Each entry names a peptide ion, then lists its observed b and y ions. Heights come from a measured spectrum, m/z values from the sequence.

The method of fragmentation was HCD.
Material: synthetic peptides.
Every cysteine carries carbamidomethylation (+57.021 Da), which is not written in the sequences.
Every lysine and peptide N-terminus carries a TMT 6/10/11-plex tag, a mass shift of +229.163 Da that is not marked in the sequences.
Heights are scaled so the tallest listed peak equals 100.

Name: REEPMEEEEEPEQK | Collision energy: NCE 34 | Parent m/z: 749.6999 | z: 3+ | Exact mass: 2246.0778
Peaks
* 1517.663 -> 4 (b10)
* 1388.620 -> 3 (b9)
* 1259.578 -> 2 (b8)
* 1246.600 -> 1 (y8)
* 1130.535 -> 2 (b7)
* 1117.557 -> 2 (y7)
* 1001.492 -> 3 (b6)
* 988.515 -> 5 (y6)
* 936.412 -> 2 (b13^2)
* 872.383 -> 5 (b12^2)
* 859.472 -> 9 (y5)
* 807.861 -> 5 (b11^2)
* 759.335 -> 98 (b10^2)
* 730.430 -> 100 (y4)
* 694.814 -> 60 (b9^2)
* 644.357 -> 10 (b3)
* 633.377 -> 17 (y3)
* 630.292 -> 37 (b8^2)
* 565.771 -> 22 (b7^2)
* 515.314 -> 3 (b2)
* 504.334 -> 34 (y2)
* 501.250 -> 21 (b6^2)
* 436.729 -> 6 (b5^2)
* 430.240 -> 2 (y5^2)
* 386.271 -> 2 (b1)
* 376.276 -> 27 (y1)
* 371.208 -> 2 (b4^2)
* 365.718 -> 83 (y4^2)
* 322.682 -> 15 (b3^2)
* 317.192 -> 1 (y3^2)
* 258.161 -> 2 (b2^2)
* 252.671 -> 1 (y2^2)

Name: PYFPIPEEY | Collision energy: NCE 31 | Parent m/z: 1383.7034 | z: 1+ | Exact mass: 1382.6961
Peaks
* 1202.630 -> 7 (b8)
* 1073.587 -> 7 (b7)
* 894.424 -> 3 (y7)
* 847.492 -> 65 (b5)
* 747.356 -> 2 (y6)
* 734.407 -> 28 (b4)
* 637.355 -> 100 (b3)
* 537.219 -> 16 (y4)
* 490.286 -> 45 (b2)

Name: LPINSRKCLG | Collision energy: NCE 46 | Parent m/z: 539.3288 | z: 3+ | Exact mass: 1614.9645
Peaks
* 1273.725 -> 8 (y9)
* 1176.672 -> 3 (y8)
* 1063.588 -> 4 (y7)
* 910.567 -> 5 (b6)
* 754.466 -> 4 (b5)
* 706.412 -> 14 (y4)
* 667.434 -> 8 (b4)
* 637.366 -> 38 (y9^2)
* 588.840 -> 2 (y8^2)
* 553.391 -> 17 (b3)
* 532.298 -> 2 (y7^2)
* 475.276 -> 2 (y6^2)
* 455.787 -> 2 (b6^2)
* 440.307 -> 11 (b2)
* 349.154 -> 1 (y3)
* 343.254 -> 100 (b1)
* 189.123 -> 1 (y2)

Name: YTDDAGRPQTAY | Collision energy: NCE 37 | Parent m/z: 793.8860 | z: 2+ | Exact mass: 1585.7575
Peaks
* 1194.539 -> 23 (y11)
* 1105.548 -> 1 (b8)
* 1093.491 -> 9 (y10)
* 1008.495 -> 4 (b7)
* 978.464 -> 40 (y9)
* 863.437 -> 94 (y8)
* 852.394 -> 24 (b6)
* 795.372 -> 24 (b5)
* 792.400 -> 8 (y7)
* 735.378 -> 3 (y6)
* 724.335 -> 100 (b4)
* 703.349 -> 8 (b11^2)
* 667.831 -> 8 (b10^2)
* 617.307 -> 4 (b9^2)
* 609.308 -> 59 (b3)
* 579.277 -> 29 (y5)
* 553.277 -> 2 (b8^2)
* 504.751 -> 26 (b7^2)
* 494.281 -> 16 (b2)
* 482.225 -> 2 (y4)
* 393.234 -> 51 (b1)
* 253.118 -> 6 (y2)
* 182.081 -> 14 (y1)

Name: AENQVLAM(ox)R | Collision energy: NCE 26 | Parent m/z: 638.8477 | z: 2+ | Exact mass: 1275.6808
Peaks
* 1102.576 -> 44 (b8)
* 976.488 -> 33 (y8)
* 955.541 -> 81 (b7)
* 884.504 -> 100 (b6)
* 847.445 -> 46 (y7)
* 771.420 -> 84 (b5)
* 733.403 -> 15 (y6)
* 672.351 -> 32 (b4)
* 544.293 -> 14 (b3)
* 506.276 -> 22 (y4)
* 430.250 -> 66 (b2)
* 393.191 -> 19 (y3)
* 322.154 -> 13 (y2)
* 301.207 -> 38 (b1)
* 175.119 -> 82 (y1)

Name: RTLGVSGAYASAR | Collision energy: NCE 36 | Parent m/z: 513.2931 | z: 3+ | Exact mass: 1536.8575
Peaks
* 1152.601 -> 2 (y12)
* 1134.647 -> 3 (b9)
* 1051.553 -> 7 (y11)
* 971.584 -> 11 (b8)
* 938.469 -> 10 (y10)
* 900.546 -> 5 (b7)
* 881.448 -> 6 (y9)
* 843.525 -> 3 (b6)
* 782.379 -> 71 (y8)
* 756.493 -> 8 (b5)
* 695.347 -> 76 (y7)
* 682.380 -> 19 (b12^2)
* 657.424 -> 13 (b4)
* 646.862 -> 51 (b11^2)
* 638.326 -> 43 (y6)
* 603.346 -> 71 (b10^2)
* 567.827 -> 100 (b9^2)
* 567.289 -> 87 (y5)
* 486.295 -> 90 (b8^2)
* 450.777 -> 42 (b7^2)
* 422.266 -> 33 (b6^2)
* 404.225 -> 87 (y4)
* 391.693 -> 3 (y8^2)
* 386.271 -> 3 (b1)
* 378.750 -> 21 (b5^2)
* 333.188 -> 37 (y3)
* 329.216 -> 36 (b4^2)
* 319.666 -> 2 (y6^2)
* 300.705 -> 6 (b3^2)
* 284.148 -> 15 (y5^2)
* 246.156 -> 10 (y2)
* 244.163 -> 18 (b2^2)
* 193.639 -> 11 (b1^2)
* 175.119 -> 96 (y1)

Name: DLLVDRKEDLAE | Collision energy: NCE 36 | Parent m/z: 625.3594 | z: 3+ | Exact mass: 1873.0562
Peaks
* 828.490 -> 10 (b10^2)
* 785.461 -> 67 (b5)
* 771.948 -> 19 (b9^2)
* 765.440 -> 48 (y11^2)
* 708.898 -> 14 (y10^2)
* 670.434 -> 19 (b4)
* 652.356 -> 10 (y9^2)
* 602.822 -> 5 (y8^2)
* 571.365 -> 62 (b3)
* 545.309 -> 100 (y7^2)
* 471.285 -> 14 (b6^2)
* 458.281 -> 43 (b2)
* 345.197 -> 48 (b1)
* 219.098 -> 24 (y2)
* 148.060 -> 24 (y1)

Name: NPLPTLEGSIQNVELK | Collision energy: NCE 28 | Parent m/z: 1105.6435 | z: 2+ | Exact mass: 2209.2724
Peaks
* 1867.074 -> 10 (y15)
* 1835.011 -> 3 (b15)
* 1721.927 -> 3 (b14)
* 1656.937 -> 26 (y13)
* 1592.885 -> 3 (b13)
* 1559.884 -> 1 (y12)
* 1493.816 -> 2 (b12)
* 1458.837 -> 3 (y11)
* 1379.773 -> 3 (b11)
* 1345.752 -> 10 (y10)
* 1251.715 -> 5 (b10)
* 1216.710 -> 19 (y9)
* 1159.688 -> 3 (y8)
* 1138.631 -> 4 (b9)
* 1072.656 -> 5 (y7)
* 1051.599 -> 3 (b8)
* 994.577 -> 15 (b7)
* 959.572 -> 10 (y6)
* 934.041 -> 23 (y15^2)
* 865.534 -> 9 (b6)
* 831.514 -> 10 (y5)
* 828.972 -> 15 (y13^2)
* 752.450 -> 6 (b5)
* 717.471 -> 5 (y4)
* 651.403 -> 2 (b4)
* 618.402 -> 20 (y3)
* 554.350 -> 100 (b3)
* 489.360 -> 23 (y2)
* 441.266 -> 11 (b2)
* 376.276 -> 31 (y1)
* 344.213 -> 75 (b1)

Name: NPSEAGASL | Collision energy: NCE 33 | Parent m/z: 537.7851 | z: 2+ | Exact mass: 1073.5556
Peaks
* 943.468 -> 13 (b8)
* 856.436 -> 69 (b7)
* 785.399 -> 100 (b6)
* 728.378 -> 33 (b5)
* 657.341 -> 61 (b4)
* 528.298 -> 12 (b3)
* 344.213 -> 28 (b1)
* 290.171 -> 2 (y3)
* 219.134 -> 85 (y2)
* 132.102 -> 24 (y1)